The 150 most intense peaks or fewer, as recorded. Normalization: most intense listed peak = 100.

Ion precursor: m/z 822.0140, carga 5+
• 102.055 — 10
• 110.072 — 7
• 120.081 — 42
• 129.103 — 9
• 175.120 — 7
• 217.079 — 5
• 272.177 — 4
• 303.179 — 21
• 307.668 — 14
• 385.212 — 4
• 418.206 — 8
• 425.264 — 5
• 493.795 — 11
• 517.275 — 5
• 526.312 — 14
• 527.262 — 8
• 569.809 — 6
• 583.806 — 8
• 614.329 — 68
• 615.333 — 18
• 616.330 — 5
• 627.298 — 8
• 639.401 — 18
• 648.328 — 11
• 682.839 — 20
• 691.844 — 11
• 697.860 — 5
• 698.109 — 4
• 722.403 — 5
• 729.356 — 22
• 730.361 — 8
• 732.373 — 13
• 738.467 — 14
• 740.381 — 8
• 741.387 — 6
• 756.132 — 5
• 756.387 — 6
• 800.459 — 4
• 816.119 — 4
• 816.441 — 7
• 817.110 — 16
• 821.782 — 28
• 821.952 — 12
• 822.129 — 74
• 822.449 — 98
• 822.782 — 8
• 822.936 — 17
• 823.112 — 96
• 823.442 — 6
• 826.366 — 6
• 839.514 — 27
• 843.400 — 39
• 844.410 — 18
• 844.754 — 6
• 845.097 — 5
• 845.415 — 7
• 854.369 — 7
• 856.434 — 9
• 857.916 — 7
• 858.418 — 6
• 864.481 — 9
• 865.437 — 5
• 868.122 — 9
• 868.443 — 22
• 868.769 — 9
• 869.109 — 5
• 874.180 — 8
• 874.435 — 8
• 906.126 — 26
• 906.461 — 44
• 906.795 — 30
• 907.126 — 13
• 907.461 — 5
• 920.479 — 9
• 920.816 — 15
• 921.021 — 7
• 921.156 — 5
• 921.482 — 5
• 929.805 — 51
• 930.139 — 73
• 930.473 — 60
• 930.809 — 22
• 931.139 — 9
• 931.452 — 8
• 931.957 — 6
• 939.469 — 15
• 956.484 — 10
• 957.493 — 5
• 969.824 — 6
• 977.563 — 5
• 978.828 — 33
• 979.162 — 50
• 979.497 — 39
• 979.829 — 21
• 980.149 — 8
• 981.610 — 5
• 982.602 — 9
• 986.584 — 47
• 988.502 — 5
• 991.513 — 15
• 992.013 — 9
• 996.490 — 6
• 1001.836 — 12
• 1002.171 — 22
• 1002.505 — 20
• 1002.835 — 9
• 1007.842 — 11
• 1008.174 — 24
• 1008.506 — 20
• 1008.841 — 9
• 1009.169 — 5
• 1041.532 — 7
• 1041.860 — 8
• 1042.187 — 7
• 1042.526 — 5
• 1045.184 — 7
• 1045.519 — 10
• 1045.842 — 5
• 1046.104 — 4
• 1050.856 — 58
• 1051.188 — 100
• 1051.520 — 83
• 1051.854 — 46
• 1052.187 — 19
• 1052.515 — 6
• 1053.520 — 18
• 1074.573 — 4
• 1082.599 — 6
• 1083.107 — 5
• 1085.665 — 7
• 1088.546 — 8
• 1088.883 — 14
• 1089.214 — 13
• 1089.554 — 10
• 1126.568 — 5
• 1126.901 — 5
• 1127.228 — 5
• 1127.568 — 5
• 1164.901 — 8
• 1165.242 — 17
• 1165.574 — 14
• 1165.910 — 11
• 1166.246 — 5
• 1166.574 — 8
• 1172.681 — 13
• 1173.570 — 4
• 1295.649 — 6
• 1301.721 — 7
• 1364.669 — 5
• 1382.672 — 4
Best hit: RNEQNPDVTDRFELFITGRELANAFSELNDPVDQR
Match confidence: 0.90
Modified residues: none
Elemental formula: C176H273N53O61
Calculated mass: 4104.9889 Da
Precursor error: +10.9 ppm
Cleavages seen: 14 of 34
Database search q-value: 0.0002
Source protein: Lysine--tRNA ligase (lysS, Q729H5)
Measured neutral mass: 4105.034 Da
Order not shown by the fragments: R1-L14, I16-N23
Marked peaks:
- 1051.188: b27^3 isotope
- 1051.520: b27^3 2nd isotope
- 930.139: b24^3 isotope
- 614.329: y5
- 930.473: b24^3 2nd isotope
- 1050.856: b27^3
- 929.805: b24^3
- 979.162: b25^3 isotope
- 1051.854: b27^3 3rd isotope
- 906.461: b23^3 isotope
- 120.081: F immonium
- 979.497: b25^3 2nd isotope
- 843.400: y7
- 978.828: b25^3
- 906.795: b23^3 2nd isotope
- 906.126: b23^3
- 1008.174: b26^3 isotope
- 729.356: y6
- 930.809: b24^3 3rd isotope
- 979.829: b25^3 3rd isotope
- 303.179: y2
- 1008.506: b26^3 2nd isotope
- 844.410: y7 isotope
- 615.333: y5 isotope
- 1165.242: b30^3 isotope
- 1165.574: b30^3 2nd isotope
- 1088.883: b28^3 isotope
- 307.668: y5^2
- 1089.214: b28^3 2nd isotope
- 907.126: b23^3 3rd isotope
- 1007.842: b26^3
- 1165.910: b30^3 3rd isotope
- 102.055: E immonium
- 956.484: y8
- 1089.554: b28^3 3rd isotope
- 1008.841: b26^3 3rd isotope
- 730.361: y6 isotope
- 1164.901: b30^3
- 1088.546: b28^3
- 931.452: b15^2
- 418.206: y3
- 845.415: y7 2nd isotope
- 175.120: y1
- 857.916: b14^2
- 931.957: b15^2 isotope
- 858.418: b14^2 isotope
- 826.366: y7-NH3
- 957.493: y8 isotope
- 1127.228: b29^3 2nd isotope
- 1126.568: b29^3
- 517.275: y4
- 1127.568: b29^3 3rd isotope
- 1126.901: b29^3 isotope

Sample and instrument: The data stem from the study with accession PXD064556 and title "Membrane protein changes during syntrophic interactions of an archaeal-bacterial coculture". Species listed for the study: Nitratidesulfovibrio vulgaris str. Hildenborough and Methanococcus maripaludis S2. Recorded for this sample: material: whole cells; medium: CCMA medium, anaerobic, 37 °C; time: stationary phase. Cleaved with trypsin. Setup: Orbitrap Exploris 480, HCD.